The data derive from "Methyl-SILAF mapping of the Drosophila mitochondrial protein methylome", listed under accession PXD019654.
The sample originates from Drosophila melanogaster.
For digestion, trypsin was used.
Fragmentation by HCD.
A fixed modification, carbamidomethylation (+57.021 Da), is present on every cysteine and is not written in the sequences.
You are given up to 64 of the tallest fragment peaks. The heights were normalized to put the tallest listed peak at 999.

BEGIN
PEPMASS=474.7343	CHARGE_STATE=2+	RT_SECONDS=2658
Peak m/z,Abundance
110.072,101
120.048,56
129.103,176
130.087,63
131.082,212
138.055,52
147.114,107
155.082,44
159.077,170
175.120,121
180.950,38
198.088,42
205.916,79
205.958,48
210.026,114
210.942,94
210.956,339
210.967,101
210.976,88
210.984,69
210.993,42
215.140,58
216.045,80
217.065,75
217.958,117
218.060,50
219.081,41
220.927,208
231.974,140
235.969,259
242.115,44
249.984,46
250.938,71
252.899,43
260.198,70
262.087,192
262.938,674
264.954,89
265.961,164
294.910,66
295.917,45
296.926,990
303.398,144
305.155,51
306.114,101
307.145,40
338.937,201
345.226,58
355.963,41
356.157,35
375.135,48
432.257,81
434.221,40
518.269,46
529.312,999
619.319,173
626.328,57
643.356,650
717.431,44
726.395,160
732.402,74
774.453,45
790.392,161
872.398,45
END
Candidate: SAM[+15.9949]NPSGIR
Probability: 99%
PTMs: oxidation on M3
Calculated mass: 947.4495 Da
Explained intensity: 32%
Backbone bonds with an ion: 6 of 8
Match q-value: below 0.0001
Fragment assignments: y5 (529.312), y6 (643.356), a2 (131.082), b2 (159.077), y7 (790.392), y7-CH4SO (726.395), y1 (175.120), b3 (306.114), y4 (432.257), y3 (345.226), y6-NH3 (626.328), b3-CH4SO (242.115), b4-CH4SO (356.157)